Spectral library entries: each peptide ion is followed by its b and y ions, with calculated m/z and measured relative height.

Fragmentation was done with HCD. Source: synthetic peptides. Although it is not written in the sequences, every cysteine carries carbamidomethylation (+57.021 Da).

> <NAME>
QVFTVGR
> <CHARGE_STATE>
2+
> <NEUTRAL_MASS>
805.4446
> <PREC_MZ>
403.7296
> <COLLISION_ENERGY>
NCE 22
175.1190(2%) y1
216.6319(2%) y4²⁺
228.1343(15%) b2
232.1404(37%) y2
290.1661(28%) y5²⁺
331.2088(34%) y3
375.2027(2%) b3
432.2565(53%) y4
579.3250(100%) y5
678.3933(5%) y6

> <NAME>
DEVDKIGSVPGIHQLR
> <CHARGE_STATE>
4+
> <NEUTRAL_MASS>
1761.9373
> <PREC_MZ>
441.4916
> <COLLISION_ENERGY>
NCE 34
175.1190(7%) y1
245.0768(21%) b2
274.1645(6%) y7³⁺
277.1639(14%) y4²⁺
288.2030(4%) y2
333.7059(3%) y5²⁺
362.2166(7%) y6²⁺
410.7430(100%) y7²⁺
416.2616(10%) y3
435.5981(7%) y12³⁺
460.2773(4%) y8²⁺
473.9404(4%) y13³⁺
506.9632(4%) y14³⁺
532.3040(9%) y10²⁺
553.3205(15%) y4
588.8460(4%) y11²⁺
666.4045(2%) y5
723.4260(7%) y6
820.4788(20%) y7

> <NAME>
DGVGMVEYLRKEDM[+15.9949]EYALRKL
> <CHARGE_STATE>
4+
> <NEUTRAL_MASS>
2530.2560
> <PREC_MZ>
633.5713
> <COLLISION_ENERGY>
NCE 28
132.1019(1%) y1
173.0557(6%) b2
272.1241(7%) b3
329.1456(1%) b4
520.2839(2%) y8²⁺
600.4191(1%) y5
615.3293(2%) y14³⁺
624.8239(2%) b11²⁺
658.3436(5%) y15³⁺
691.3663(15%) y16³⁺
735.0465(9%) y17³⁺
754.0536(100%) y18³⁺
787.0765(6%) y19³⁺
922.4904(1%) y14²⁺
987.0117(2%) y15²⁺

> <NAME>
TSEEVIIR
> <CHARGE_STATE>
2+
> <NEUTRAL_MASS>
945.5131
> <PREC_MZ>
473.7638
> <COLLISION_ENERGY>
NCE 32
175.1190(35%) y1
189.0870(36%) b2
288.2030(22%) y2
318.1296(4%) b3
401.2871(40%) y3
447.1722(5%) b4
500.3555(57%) y4
629.3981(80%) y5
758.4407(100%) y6
845.4727(40%) y7

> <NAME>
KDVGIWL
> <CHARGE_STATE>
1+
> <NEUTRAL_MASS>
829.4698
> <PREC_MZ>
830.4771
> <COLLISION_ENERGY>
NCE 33
244.1292(66%) b2
318.1812(31%) y2
343.1976(40%) b3
400.2191(30%) b4
431.2653(1%) y3
513.3031(100%) b5
587.3552(2%) y5
699.3824(25%) b6

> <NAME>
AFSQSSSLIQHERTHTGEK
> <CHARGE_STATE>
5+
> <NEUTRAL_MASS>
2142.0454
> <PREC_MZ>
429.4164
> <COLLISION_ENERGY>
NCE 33
147.1128(47%) y1
219.1128(47%) b2
276.1554(9%) y2
306.1448(12%) b3
333.1768(24%) y3
365.5161(3%) y9³⁺
414.7198(5%) y7²⁺
434.2245(39%) y4
445.8970(17%) y11³⁺
479.2411(14%) y8²⁺
483.5917(9%) y12³⁺
512.6024(11%) y13³⁺
521.2354(8%) b5
547.7705(75%) y9²⁺
571.2834(4%) y5
593.7962(5%) b11²⁺
604.2992(18%) b16³⁺
611.7998(53%) y10²⁺
668.3419(100%) y11²⁺
672.3311(4%) y6
724.8839(20%) y12²⁺
768.3999(20%) y13²⁺
811.9159(9%) y14²⁺
828.4323(11%) y7
957.4749(4%) y8
1094.5337(15%) y9

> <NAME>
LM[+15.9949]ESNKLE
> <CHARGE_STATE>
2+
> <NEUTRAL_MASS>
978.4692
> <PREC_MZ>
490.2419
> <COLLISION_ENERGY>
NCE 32
148.0604(51%) y1
261.1445(10%) y2
360.1733(4%) b6²⁺
389.2395(20%) y3
390.1693(16%) b3
416.7153(4%) b7²⁺
433.6998(22%) y7²⁺
477.2014(6%) b4
503.2824(11%) y4
590.3144(35%) y5
591.2443(8%) b5
719.3570(100%) y6
832.4233(8%) b7
866.3924(38%) y7

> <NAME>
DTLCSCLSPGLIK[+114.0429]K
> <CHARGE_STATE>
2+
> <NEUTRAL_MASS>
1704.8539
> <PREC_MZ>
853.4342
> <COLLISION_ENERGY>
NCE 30
147.1128(8%) y1
217.0819(17%) b2
330.1660(10%) b3
389.2507(46%) y2
490.1966(9%) b4
502.3347(17%) y3
565.3235(4%) y9²⁺
577.2286(5%) b5
615.4188(3%) y4
672.4403(9%) y5
688.8549(10%) y11²⁺
745.3969(6%) y12²⁺
769.4930(100%) y6
850.3433(3%) b7
856.5251(68%) y7
937.3754(6%) b8
969.6091(27%) y8
1129.6398(23%) y9
1216.6719(45%) y10
1376.7025(19%) y11

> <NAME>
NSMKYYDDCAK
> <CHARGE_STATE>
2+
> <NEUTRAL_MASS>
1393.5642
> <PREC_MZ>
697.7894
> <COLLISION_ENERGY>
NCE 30
147.1128(7%) y1
218.1499(6%) y2
378.1806(12%) y3
461.2177(47%) b4
493.2075(18%) y4
531.7317(8%) y8²⁺
608.2344(23%) y5
624.2810(7%) b5
640.7679(11%) y10²⁺
771.2978(62%) y6
787.3444(2%) b6
902.3713(1%) b7
934.3611(100%) y7
1062.4561(3%) y8

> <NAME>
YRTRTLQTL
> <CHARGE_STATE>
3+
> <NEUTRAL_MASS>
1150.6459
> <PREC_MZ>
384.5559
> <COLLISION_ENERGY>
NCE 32
132.1019(44%) y1
233.1496(16%) y2
289.1639(21%) b4²⁺
339.6877(55%) b5²⁺
396.2298(87%) b6²⁺
460.2591(100%) b7²⁺
510.7829(11%) b8²⁺
791.4523(5%) b6
919.5108(4%) b7

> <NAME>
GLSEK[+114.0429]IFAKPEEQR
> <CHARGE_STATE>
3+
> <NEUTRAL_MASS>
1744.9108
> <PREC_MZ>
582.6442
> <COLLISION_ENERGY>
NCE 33
171.1128(20%) b2
175.1190(10%) y1
258.1448(7%) b3
303.1775(7%) y2
329.6614(19%) y5²⁺
393.7089(7%) y6²⁺
429.2274(4%) y7²⁺
432.2201(7%) y3
502.7616(16%) y8²⁺
559.3036(18%) y9²⁺
561.2627(7%) y4
629.3253(3%) b5
658.3155(100%) y5
680.3726(29%) y10²⁺
742.4094(4%) b6
744.8939(14%) y11²⁺
786.4105(14%) y6
788.4099(78%) y12²⁺
857.4476(20%) y7
960.5149(3%) b8
1004.5160(31%) y8
1117.6000(12%) y9

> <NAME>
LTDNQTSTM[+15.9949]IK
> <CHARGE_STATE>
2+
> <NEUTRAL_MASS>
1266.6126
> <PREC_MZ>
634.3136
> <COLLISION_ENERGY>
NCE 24
147.1128(17%) y1
215.1390(43%) b2
260.1969(10%) y2
330.1660(7%) b3
407.2323(10%) y3
444.2089(17%) b4
469.7342(7%) y8²⁺
508.2799(17%) y4
527.2477(20%) y9²⁺
572.2675(23%) b5
577.7715(40%) y10²⁺
595.3120(47%) y5
673.3151(7%) b6
696.3597(83%) y6
824.4182(23%) y7
938.4612(30%) y8
1008.4302(3%) b9
1053.4882(100%) y9
1121.5143(7%) b10
1154.5358(20%) y10